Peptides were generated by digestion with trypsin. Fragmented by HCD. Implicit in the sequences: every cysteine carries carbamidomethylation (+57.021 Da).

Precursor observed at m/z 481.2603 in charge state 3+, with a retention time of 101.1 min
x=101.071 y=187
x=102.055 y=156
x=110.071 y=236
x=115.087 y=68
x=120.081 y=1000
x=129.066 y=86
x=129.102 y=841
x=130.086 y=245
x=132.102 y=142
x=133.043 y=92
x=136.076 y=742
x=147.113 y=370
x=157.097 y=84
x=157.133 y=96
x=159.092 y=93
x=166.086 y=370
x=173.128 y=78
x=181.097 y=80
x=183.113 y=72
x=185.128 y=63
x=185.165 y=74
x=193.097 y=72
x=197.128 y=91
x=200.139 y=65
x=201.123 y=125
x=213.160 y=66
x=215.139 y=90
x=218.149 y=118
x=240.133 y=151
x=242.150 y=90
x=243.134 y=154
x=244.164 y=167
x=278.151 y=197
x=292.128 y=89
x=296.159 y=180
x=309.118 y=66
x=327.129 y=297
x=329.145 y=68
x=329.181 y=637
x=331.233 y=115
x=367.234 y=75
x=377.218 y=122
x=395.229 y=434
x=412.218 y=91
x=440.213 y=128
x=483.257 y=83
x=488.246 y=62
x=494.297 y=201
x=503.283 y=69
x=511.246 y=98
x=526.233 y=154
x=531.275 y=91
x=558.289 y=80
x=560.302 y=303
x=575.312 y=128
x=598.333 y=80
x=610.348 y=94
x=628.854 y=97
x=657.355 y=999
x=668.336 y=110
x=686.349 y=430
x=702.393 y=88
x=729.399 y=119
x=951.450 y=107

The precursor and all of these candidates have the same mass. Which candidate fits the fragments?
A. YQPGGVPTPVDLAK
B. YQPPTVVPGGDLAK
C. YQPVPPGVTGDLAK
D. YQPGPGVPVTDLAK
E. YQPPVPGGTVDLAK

B, which is YQPPTVVPGGDLAK. b and y ions matched in the spectrum: 4 for A, 9 for B, 6 for C, 4 for D and 4 for E.

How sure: 0.99
Assignments:
657.355 → y7
129.102 → y1-18
136.076 → imm Y
329.181 → y7^2
395.229 → int(PPTV)
686.349 → b6
147.113 → y1
560.302 → y6
327.129 → int(PGGD)
130.086 → y1-17
494.297 → int(PPTVV)
278.151 → int(PPT-18)
101.071 → imm Q
296.159 → int(PPT)
440.213 → int(PGGDL)
201.123 → y2-17
218.149 → y2
331.233 → y3
668.336 → b6-18
511.246 → int(PGGDLA)
292.128 → b2
503.283 → y5
200.139 → y2-18